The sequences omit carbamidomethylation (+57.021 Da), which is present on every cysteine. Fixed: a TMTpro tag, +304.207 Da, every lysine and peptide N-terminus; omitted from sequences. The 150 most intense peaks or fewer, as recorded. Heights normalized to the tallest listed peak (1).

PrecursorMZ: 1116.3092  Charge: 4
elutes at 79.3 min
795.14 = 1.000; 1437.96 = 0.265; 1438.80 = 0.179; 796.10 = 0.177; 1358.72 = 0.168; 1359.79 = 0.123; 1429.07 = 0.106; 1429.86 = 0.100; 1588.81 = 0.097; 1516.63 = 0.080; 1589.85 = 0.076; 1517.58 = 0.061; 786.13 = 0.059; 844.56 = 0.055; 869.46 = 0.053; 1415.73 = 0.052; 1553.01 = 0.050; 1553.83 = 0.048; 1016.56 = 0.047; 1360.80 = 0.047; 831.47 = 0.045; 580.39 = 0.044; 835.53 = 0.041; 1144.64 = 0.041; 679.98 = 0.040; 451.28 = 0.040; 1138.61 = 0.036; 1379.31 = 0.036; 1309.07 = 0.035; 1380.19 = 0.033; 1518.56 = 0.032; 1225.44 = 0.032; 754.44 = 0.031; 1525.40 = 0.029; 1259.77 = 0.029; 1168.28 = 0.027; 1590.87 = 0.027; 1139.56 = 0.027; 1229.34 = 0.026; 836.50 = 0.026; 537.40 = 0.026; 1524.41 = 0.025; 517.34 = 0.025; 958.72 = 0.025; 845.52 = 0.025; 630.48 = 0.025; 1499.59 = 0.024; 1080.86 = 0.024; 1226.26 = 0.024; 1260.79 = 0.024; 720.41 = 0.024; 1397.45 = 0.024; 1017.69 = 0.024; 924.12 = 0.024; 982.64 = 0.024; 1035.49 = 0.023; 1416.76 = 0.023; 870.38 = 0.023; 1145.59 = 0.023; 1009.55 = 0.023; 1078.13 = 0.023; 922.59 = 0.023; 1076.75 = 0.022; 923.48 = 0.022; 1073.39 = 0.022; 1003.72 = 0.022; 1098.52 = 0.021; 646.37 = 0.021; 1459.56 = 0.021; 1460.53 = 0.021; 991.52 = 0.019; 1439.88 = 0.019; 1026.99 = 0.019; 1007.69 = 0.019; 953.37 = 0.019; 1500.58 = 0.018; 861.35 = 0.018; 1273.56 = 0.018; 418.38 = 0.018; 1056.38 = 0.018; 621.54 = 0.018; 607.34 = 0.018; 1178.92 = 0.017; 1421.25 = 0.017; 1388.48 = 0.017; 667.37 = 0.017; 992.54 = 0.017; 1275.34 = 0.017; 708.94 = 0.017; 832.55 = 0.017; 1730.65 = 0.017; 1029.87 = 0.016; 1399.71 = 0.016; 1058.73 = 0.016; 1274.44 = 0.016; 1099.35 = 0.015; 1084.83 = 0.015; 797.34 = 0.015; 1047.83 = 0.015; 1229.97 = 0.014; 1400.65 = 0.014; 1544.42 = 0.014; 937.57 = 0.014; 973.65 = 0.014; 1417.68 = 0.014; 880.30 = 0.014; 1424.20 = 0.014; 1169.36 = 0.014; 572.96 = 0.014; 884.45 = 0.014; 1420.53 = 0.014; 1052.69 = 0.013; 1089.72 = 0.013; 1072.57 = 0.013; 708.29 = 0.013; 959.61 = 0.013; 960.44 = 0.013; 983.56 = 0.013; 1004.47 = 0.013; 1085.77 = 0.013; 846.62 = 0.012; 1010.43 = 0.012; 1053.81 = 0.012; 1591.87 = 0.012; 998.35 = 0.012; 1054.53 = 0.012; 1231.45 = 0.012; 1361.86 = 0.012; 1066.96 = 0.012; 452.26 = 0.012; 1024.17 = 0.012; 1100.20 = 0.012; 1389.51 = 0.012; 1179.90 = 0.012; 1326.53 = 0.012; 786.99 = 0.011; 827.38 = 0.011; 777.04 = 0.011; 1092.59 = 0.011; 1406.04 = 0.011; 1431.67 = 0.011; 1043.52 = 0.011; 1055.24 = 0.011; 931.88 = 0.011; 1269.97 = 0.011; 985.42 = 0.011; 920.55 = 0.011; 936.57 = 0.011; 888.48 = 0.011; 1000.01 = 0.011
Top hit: IVEGQGQGADVGPSADEVNNNTCSAVPPEGLLLDSSEK
Confidence: 0.99
Other possibilities: -
Mods: only the fixed ones
Chemical formula: C175[13C]14H307N47[15N]4O70S
Monoisotopic mass: 4461.2103 Da
Error: -0.6 ppm
Matched intensity: 48%
Bond coverage: 17 of 37
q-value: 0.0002
From protein: Kinesin-like protein KIF1A (KIF1A, Q12756)
Location: 943-980
Measured neutral mass: 4461.208 Da
Order not fixed by the main ion series: I1-V2, G4-Q5, G6-Q7, G8-A9, P13-N19, N20-C23, S24-A25, P27-L32
Fragment matches: 451.28 y(1) | 452.26 y(1) M+1 | 517.34 b(2) | 580.39 y(2) | 646.37 b(3) | 754.44 y(4) | 795.14 y(12)²⁺ | 831.47 b(5) | 832.55 b(5) M+1 | 844.56 y(13)²⁺ | 869.46 y(5) | 870.38 y(5) M+1 | 982.64 y(6) | 983.56 y(6) M+1 | 1016.56 b(7) | 1017.69 b(7) M+1 | 1144.64 b(9) | 1145.59 b(9) M+1 | 1168.28 y(19)²⁺ | 1259.77 b(10) | 1260.79 b(10) M+1 | 1309.07 b(23)²⁺ | 1358.72 b(11) | 1359.79 b(11) M+1 | 1415.73 b(12) | 1416.76 b(12) M+1 | 1429.07 b(26)-H2O²⁺ or b(26)-NH3²⁺ | 1437.96 b(26)²⁺ | 1524.41 y(26)²⁺ | 1588.81 y(12) | 1589.85 y(12) M+1

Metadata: The biological material was derived from Homo sapiens. The enzyme used for digestion was trypsin. Note that the data were acquired on Orbitrap Eclipse with CID fragmentation. Low-resolution MS/MS; allow 0.5 m/z on fragment masses.